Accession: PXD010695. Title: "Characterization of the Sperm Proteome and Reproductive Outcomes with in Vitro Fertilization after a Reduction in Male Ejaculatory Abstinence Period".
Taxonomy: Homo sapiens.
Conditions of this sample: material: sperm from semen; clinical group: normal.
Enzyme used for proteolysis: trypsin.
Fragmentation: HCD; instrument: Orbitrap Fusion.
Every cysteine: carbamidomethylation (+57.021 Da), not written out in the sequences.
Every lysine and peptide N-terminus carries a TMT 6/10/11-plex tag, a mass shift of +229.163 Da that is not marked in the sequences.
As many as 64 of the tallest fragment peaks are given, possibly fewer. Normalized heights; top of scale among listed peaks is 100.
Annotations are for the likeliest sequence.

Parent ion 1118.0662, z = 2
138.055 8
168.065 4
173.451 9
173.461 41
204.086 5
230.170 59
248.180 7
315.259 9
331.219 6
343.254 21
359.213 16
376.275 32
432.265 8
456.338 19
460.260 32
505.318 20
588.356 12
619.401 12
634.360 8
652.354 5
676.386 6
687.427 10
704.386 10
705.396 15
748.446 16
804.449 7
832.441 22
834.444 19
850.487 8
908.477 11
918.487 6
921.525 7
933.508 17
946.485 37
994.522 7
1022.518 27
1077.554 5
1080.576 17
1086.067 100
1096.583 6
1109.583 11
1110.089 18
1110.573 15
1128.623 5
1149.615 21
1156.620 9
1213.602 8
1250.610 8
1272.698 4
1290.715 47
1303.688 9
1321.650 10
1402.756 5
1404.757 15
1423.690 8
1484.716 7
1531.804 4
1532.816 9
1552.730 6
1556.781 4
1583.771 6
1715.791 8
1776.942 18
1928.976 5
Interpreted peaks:
376.275 y1
505.318 y2
652.354 y3
343.254 b1
456.338 b2
619.401 b3
748.446 b4
908.477 b5
1022.518 b6
1250.610 b8
1321.650 b9
1484.716 b10
1583.771 b11
588.356 y3-CH4SO
687.427 y4-CH4SO
850.487 y5-CH4SO
921.525 y6-CH4SO
1149.615 y8-CH4SO
1423.690 y10-CH4SO
1552.730 y11-CH4SO
1715.791 y12-CH4SO
315.259 a1
994.522 a6
1086.067 prec-CH4SO 2+
230.170 intact tag
Sequences that fit:
* LLYECNPMAYVM(+15.99)EK, 99%
Formula: C94[13C]8H161N19[15N]2O28S3; Monoisotopic mass: 2234.1191 Da; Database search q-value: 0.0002; Protein match: Fructose-1,6-bisphosphatase 1 (FBP1, P09467); Protein positions: 278-291; Protein's organism: Homo sapiens; Measured neutral mass: 2234.118 Da; Order not fixed by the main ion series: P7-M8